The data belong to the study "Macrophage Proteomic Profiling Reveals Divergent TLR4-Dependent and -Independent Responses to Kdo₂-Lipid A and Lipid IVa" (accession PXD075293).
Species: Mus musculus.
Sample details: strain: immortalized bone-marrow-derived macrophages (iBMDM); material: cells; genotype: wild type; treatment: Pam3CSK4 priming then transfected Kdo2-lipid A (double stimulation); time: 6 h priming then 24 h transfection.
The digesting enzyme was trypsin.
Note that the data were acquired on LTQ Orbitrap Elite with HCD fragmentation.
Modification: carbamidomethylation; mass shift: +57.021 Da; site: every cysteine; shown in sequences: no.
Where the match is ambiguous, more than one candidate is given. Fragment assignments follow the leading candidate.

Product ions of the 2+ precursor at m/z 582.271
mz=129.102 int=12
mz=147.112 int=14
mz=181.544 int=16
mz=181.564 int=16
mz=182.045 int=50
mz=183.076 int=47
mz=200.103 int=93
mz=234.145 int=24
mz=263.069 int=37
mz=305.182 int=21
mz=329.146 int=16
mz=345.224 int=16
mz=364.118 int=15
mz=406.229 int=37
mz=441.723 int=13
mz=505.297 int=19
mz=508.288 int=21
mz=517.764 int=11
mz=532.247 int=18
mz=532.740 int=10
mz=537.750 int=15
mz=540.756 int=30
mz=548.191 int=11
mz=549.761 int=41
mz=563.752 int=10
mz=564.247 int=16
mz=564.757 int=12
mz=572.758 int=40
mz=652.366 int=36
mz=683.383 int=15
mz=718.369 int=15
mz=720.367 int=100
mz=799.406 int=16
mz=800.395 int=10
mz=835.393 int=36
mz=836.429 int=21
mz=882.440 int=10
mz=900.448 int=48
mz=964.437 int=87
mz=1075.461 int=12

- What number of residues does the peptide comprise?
  A total of 10 residues.

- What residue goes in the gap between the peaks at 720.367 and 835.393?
  The spacing comes out at 115.026. That corresponds to aspartate (D), residue mass 115.027.

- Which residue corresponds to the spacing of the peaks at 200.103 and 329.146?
  The observed gap, 129.043, agrees with the residue mass of glutamate (E), 129.043.

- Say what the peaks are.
  183.076,b2-NH3
200.103,b2
329.146,b3
345.224,y3
508.288,y4
537.750,y9-H2O²⁺
720.367,y6
835.393,y7
964.437,y8
1075.461,y9-NH3

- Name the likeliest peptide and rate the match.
  1) AQEDPDYGLR | 0.99

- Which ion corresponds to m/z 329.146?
  Peak m/z 329.146 -> b3: the first 3 residues (AQE), charge 1+.